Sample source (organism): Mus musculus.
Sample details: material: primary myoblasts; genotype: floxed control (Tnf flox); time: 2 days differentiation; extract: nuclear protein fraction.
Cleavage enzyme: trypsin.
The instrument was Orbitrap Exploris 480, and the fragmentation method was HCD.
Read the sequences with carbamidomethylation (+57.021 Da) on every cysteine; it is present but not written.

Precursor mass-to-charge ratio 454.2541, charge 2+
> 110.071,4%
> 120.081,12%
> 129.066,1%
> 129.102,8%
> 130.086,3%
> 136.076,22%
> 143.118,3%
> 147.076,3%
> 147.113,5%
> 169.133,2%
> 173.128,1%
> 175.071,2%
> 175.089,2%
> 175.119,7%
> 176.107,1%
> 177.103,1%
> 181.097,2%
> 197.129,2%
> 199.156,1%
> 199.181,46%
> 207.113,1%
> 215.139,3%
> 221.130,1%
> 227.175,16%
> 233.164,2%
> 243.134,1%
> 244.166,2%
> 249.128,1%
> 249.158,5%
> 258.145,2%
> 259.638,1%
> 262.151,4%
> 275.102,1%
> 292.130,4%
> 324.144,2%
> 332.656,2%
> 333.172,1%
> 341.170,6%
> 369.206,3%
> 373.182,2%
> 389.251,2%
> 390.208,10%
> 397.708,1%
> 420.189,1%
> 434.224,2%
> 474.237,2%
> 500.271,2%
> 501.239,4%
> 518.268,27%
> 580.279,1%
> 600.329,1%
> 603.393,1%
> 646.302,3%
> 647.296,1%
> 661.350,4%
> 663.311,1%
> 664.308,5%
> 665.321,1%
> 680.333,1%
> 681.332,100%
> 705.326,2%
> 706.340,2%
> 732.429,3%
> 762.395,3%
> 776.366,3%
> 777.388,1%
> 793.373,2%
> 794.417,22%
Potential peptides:
#1 LLYQQSR [near certain]
Mods: none | Molecular formula: C40H66N12O12 | Monoisotopic mass: 906.4923 Da | Bonds covered: 6 of 6 | Protein match: Ryanodine receptor 1 (Ryr1, E9PZQ0) | Precursor neutral mass: 906.494 Da
Interpreted peaks:
- 136.076: imm(Y)
- 175.119: y1
- 199.181: a2
- 227.175: b2
- 259.638: y4++
- 262.151: y2
- 292.130: internal YQ
- 332.656: y5-NH3++
- 341.170: y5++
- 373.182: y3-NH3
- 390.208: y3
- 397.708: y6++
- 420.189: internal YQQ
- 501.239: y4-NH3
- 518.268: y4
- 664.308: y5-NH3
- 681.332: y5
- 777.388: y6-NH3
- 794.417: y6